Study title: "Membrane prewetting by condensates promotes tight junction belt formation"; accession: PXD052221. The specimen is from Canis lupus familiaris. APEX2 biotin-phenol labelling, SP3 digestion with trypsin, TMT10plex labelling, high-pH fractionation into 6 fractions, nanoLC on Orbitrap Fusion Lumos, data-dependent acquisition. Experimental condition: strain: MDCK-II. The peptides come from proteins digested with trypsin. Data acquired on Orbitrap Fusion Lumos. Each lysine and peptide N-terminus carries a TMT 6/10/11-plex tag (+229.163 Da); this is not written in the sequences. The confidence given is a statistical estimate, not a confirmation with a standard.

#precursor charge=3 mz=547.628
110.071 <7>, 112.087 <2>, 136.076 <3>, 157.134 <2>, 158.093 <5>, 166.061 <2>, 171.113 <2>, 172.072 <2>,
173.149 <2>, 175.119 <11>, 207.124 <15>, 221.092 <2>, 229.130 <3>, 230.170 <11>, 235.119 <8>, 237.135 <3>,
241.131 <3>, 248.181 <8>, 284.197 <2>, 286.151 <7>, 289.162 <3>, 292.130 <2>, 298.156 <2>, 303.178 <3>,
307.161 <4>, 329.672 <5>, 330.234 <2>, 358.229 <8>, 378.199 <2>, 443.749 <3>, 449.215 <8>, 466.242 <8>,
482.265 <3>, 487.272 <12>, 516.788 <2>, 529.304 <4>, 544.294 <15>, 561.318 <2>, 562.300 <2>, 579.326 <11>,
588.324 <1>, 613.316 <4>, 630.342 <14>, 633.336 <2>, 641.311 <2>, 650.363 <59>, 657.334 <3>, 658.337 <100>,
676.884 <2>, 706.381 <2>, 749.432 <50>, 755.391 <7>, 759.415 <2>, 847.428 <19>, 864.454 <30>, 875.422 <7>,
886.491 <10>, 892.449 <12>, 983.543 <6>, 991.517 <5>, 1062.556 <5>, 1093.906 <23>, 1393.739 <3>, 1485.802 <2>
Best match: QEGNPHVALYGAR
Confidence in the match: firm, 99%
PTMs: only the fixed ones
Formula: C69[13C]4H114N21[15N]O21
Intensity explained: 82%
Cleavages seen: 11 of 12
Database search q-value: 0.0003
Stretches of unproven order: G11-A12
Annotation: 175.119: y1 | 303.178: y3 | 466.242: y4 | 579.326: y5 | 650.363: y6 | 749.432: y7 | 886.491: y8 | 443.749: y8^2+ | 983.543: y9 | 358.229: b1 | 487.272: b2 | 544.294: b3 | 658.337: b4 | 755.391: b5 | 892.449: b6 | 991.517: b7 | 1062.556: b8 | 588.324: b9^2+ | 158.093: y1-17 | 229.130: y2-17 | 286.151: y3-17 | 449.215: y4-17 | 562.300: y5-17 | 633.336: y6-17 | 641.311: b4-17 | 875.422: b6-17 | 330.234: a1 | 630.342: a4 | 864.454: a6 | 171.113: VA internal | 172.072: GN internal | 207.124: PH-28 internal | 221.092: YG internal | 235.119: PH internal | 237.135: HV internal | 284.197: VAL internal | 292.130: YGA internal | 110.071: Imm-H | 112.087: Imm-R-17 | 136.076: Imm-Y | 230.170: tag ion